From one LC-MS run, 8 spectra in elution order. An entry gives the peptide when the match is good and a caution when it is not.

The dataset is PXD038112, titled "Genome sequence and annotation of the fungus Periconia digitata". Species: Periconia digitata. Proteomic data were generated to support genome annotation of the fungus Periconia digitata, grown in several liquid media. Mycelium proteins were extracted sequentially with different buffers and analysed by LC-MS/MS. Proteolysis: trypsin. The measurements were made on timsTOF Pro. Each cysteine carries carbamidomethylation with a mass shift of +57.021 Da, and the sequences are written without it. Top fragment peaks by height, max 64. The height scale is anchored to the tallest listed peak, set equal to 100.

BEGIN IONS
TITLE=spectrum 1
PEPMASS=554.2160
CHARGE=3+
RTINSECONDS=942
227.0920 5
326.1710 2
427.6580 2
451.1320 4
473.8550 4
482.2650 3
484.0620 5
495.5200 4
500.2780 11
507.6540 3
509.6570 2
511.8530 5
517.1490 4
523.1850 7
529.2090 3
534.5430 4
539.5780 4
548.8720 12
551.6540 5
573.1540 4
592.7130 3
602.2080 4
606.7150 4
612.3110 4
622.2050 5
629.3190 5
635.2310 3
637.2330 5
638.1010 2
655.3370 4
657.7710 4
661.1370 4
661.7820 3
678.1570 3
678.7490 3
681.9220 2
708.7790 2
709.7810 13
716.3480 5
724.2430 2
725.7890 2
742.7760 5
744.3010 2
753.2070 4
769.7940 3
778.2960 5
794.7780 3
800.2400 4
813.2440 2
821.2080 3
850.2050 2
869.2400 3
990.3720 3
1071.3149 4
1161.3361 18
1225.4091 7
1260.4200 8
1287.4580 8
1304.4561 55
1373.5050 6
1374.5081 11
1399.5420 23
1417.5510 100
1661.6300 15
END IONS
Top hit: no confident match
Neutral mass: 1659.626 Da

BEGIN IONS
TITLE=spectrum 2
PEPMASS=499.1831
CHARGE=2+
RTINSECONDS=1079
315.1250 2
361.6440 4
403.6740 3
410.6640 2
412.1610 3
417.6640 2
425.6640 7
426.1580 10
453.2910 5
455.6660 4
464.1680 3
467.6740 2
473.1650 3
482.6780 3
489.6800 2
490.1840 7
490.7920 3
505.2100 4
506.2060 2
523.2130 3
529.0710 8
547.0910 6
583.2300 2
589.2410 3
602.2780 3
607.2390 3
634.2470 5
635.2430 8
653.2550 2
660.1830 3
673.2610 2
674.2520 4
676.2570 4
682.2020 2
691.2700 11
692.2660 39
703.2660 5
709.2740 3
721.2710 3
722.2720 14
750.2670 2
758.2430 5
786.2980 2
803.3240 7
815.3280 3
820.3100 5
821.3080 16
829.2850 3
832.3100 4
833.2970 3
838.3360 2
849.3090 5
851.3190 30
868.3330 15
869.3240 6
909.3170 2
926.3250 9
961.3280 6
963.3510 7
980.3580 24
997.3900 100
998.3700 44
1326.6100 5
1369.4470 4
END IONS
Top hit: APAVIESEE, carrying an iron(III) ion in place of three protons (+52.911 Da) at an undetermined site (prob. 40%)
Neutral mass: 996.352 Da
Fragment ions: y8 at 926.3250, prec-H2O++ at 490.1840, b7-H2O at 703.2660, y6 at 758.2430, b6 at 634.2470, b8-H2O at 832.3100, y7 at 829.2850, b7 at 721.2710

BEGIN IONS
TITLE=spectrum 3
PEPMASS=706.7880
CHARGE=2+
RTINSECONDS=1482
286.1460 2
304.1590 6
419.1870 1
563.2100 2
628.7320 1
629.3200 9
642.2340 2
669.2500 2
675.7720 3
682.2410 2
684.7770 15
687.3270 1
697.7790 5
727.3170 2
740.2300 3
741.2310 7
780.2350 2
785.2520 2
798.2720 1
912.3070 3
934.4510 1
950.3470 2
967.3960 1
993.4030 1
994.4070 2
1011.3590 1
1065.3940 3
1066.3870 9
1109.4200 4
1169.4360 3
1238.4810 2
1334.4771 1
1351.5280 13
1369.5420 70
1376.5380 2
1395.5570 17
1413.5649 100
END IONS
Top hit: no confident match
Neutral mass: 1411.561 Da

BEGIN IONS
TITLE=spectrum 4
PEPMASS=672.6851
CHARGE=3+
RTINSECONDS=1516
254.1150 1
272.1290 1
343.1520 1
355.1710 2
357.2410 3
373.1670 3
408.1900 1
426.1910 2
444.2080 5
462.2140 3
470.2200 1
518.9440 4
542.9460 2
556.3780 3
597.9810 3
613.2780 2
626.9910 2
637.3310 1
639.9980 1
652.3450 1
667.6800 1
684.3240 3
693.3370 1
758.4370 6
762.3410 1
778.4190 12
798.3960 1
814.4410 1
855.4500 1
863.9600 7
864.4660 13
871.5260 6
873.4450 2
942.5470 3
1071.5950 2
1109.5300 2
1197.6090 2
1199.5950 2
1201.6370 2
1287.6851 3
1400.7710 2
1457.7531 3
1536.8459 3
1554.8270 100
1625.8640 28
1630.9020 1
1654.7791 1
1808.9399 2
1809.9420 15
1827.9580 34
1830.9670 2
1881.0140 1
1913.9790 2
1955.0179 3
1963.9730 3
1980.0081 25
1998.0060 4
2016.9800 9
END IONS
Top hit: TSTTAPGLSEEALSDAKPLK (prob. 99%)
Precursor mass error: -4.4 ppm | Explained intensity: 68% | Source protein: AMP-activated protein kinase glycogen-binding domain-containing protein (PDIGIT_LOCUS15635, A0A9W4USU9) | Organism: Periconia digitata | Neutral mass: 2015.033 Da
Fragment ions: y15 at 1554.8270, y18 at 1827.9580, y16 at 1625.8640, y18-H2O at 1809.9420, y17++ isotope at 864.4660, y17++ at 863.9600, y8 at 871.5260, y7 at 758.4370, b5-H2O at 444.2080, b5 at 462.2140, y9 at 942.5470, y5 at 556.3780, b4-H2O at 373.1670, y12 at 1287.6851, y10 at 1071.5950, internal PGLSEE at 613.2780, y13 at 1400.7710, b9-H2O at 798.3960, y17-NH3++ at 855.4500

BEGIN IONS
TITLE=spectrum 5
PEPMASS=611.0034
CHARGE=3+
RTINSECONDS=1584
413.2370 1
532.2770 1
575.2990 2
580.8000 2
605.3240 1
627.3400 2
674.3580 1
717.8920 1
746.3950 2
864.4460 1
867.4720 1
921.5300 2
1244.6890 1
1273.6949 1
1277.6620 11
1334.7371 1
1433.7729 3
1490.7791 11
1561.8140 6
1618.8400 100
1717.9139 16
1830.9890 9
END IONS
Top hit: LVGAGGVPHQQLVDLAEK (prob. 90%)
Precursor mass error: -6.3 ppm | Explained intensity: 91% | Source protein: mitochondrial processing peptidase (PDIGIT_LOCUS12868, A0A9W4UPE9) | Organism: Periconia digitata | Neutral mass: 1829.988 Da
Fragment ions: y16 at 1618.8400, y17 at 1717.9139, y14 at 1490.7791, y11 at 1277.6620, prec at 1830.9890, y15 at 1561.8140, y13 at 1433.7729, y5 at 575.2990, prec-NH3+++ at 605.3240, y6 at 674.3580

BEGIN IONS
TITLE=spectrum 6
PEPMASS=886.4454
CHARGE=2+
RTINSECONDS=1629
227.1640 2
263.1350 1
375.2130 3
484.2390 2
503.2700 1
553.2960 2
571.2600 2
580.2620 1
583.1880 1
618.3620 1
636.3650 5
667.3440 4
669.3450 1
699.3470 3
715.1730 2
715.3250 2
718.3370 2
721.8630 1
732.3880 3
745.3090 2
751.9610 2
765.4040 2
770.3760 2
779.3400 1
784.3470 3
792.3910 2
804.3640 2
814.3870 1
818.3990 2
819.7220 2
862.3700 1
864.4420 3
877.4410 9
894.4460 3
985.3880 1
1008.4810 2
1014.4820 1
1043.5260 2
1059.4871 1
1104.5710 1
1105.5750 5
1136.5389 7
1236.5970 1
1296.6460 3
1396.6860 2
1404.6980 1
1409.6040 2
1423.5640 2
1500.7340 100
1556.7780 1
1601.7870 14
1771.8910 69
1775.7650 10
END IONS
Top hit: unassigned
Neutral mass: 1770.876 Da

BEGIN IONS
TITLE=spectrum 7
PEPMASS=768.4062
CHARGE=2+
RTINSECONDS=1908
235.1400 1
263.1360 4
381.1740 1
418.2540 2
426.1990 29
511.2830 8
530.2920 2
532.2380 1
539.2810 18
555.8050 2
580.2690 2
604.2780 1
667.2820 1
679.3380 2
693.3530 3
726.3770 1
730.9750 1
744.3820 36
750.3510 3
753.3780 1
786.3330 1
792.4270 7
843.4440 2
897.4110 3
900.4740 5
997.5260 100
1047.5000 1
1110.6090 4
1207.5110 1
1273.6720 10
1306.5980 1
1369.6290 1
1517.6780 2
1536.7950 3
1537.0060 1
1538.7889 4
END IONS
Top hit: YVYLPGVPGGDSIAK (prob. 90%)
Precursor mass error: -3.4 ppm | Explained intensity: 83% | Source protein: Malate dehydrogenase (PDIGIT_LOCUS6296, A0A9W4XIV3) | Organism: Periconia digitata | Neutral mass: 1534.798 Da
Fragment ions: y11 at 997.5260, y8 at 744.3820, b3 at 426.1990, b4 at 539.2810, y13 at 1273.6720, b7 at 792.4270, y10 at 900.4740, b2 at 263.1360, y12 at 1110.6090, b6 at 693.3530, y12++ at 555.8050, y9 at 843.4440, a2 at 235.1400, y8-H2O at 726.3770

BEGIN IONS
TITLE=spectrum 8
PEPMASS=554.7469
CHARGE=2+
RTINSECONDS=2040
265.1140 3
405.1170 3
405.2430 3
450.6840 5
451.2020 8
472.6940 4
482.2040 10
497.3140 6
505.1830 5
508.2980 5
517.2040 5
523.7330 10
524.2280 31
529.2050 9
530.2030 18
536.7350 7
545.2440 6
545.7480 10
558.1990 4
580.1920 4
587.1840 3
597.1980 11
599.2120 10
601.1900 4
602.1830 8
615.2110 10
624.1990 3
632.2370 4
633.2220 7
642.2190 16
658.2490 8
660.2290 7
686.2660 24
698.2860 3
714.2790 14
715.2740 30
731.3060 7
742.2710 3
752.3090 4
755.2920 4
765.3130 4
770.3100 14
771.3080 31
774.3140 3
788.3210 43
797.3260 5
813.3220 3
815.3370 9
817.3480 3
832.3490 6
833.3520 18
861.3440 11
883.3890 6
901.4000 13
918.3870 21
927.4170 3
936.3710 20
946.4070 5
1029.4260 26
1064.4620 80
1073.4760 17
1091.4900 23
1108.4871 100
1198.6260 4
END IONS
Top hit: YLGVDLFTK with an iron(III) ion in place of three protons (+52.911 Da); the site is not settled (prob. 30%)
Neutral mass: 1107.479 Da
Fragment ions: prec at 1108.4871, b6 at 714.2790, b7 at 861.3440, prec-H2O++ at 545.7480, y5-H2O at 658.2490, y7 at 832.3490, b5 at 601.1900, y8-H2O at 927.4170